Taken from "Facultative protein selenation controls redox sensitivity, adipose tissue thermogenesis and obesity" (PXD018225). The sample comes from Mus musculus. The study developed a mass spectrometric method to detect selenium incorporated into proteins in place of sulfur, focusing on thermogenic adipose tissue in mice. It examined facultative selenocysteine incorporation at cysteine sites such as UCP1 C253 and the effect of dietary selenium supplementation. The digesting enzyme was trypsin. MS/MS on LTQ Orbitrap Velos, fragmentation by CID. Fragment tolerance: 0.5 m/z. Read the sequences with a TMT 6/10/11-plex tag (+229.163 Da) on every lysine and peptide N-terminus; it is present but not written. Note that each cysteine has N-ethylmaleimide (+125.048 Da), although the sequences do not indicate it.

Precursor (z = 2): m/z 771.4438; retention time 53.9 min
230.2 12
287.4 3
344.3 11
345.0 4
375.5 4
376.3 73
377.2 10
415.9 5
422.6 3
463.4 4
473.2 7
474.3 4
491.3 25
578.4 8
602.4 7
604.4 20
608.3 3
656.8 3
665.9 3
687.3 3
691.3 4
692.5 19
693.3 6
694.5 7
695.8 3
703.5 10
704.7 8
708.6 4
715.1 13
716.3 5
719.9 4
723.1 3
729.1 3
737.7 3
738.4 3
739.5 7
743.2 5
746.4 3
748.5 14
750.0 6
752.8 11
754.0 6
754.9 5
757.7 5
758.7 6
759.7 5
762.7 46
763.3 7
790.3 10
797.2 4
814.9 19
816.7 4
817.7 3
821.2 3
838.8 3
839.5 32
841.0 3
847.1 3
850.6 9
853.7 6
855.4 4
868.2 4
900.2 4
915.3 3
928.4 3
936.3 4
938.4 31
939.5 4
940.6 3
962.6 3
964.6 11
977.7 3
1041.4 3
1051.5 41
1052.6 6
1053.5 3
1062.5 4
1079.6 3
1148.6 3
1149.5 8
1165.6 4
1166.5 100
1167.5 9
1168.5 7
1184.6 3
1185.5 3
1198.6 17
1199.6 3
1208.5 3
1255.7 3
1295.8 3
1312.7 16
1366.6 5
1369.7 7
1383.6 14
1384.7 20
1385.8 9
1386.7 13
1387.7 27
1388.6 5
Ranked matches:
  NFSNFVLDK	99%
Mods: only the fixed ones; Molecular formula: C66[13C]8H114N14[15N]2O19; Calculated mass: 1540.8655 Da; Precursor error: +4.9 ppm; Explained intensity: 53%; Cleavages seen: 7 of 8; From protein: Cytochrome P450 1B1 (Cyp1b1, Q64429); Position in protein: 267-275; Species: Mus musculus; Measured neutral mass: 1540.873 Da; Stretches of unproven order: L7-D8
Peak identities: 376.3 -> y1 +K | 604.4 -> y3 +LD | 703.5 -> y4 +V | 850.6 -> y5 +F | 964.6 -> y6 +N | 1051.5 -> y7 +S | 1198.6 -> y8 +F | 344.3 -> b1 +N | 578.4 -> b3 +FS | 692.5 -> b4 +N | 839.5 -> b5 +F | 938.4 -> b6 +V | 1166.5 -> b8 +LD | 1148.6 -> b8-H2O | 1149.5 -> b8-NH3 | 463.4 -> a2 | 491.3 -> y2 or b2 | 762.7 -> p-H2O 2+ | 377.2 -> y1 M+1 | 693.3 -> b4 M+1 | 939.5 -> b6 M+1 | 1052.6 -> y7 M+1 | 1167.5 -> b8 M+1 | 1199.6 -> y8 M+1